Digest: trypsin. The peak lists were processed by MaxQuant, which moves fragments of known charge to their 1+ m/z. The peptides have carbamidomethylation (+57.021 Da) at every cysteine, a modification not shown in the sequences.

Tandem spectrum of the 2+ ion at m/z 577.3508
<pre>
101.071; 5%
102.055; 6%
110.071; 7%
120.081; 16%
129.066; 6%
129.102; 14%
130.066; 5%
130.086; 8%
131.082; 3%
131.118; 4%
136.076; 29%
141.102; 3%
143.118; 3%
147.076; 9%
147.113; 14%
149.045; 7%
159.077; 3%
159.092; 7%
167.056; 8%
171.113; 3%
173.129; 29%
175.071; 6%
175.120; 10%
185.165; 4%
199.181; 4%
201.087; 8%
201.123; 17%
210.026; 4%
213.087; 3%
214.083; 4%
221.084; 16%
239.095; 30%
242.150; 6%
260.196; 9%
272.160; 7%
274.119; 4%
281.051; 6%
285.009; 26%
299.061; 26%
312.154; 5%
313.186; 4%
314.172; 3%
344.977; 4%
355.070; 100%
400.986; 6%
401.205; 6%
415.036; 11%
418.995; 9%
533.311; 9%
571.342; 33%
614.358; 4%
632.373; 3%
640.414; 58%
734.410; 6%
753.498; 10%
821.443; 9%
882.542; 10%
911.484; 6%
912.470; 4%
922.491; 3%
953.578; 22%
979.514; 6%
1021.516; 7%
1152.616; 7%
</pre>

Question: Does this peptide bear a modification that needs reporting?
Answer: No.

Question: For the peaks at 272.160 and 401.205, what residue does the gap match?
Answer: The gap comes to 129.045. The residue that fits is glutamate (E), residue mass 129.043.

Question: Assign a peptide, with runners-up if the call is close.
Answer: SLAELPALLAR
Estimated probability: 99%

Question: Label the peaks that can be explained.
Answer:
* 102.055 = immonium E
* 173.129 = a2
* 175.120 = y1
* 201.123 = b2
* 272.160 = b3
* 314.172 = LAE internal
* 401.205 = b4
* 640.414 = y6
* 753.498 = y7
* 882.542 = y8
* 953.578 = y9

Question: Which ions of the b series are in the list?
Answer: b2, b3 and b4.

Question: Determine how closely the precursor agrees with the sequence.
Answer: The calculated m/z equals 577.3506; accordingly, the error equals +0.3 ppm.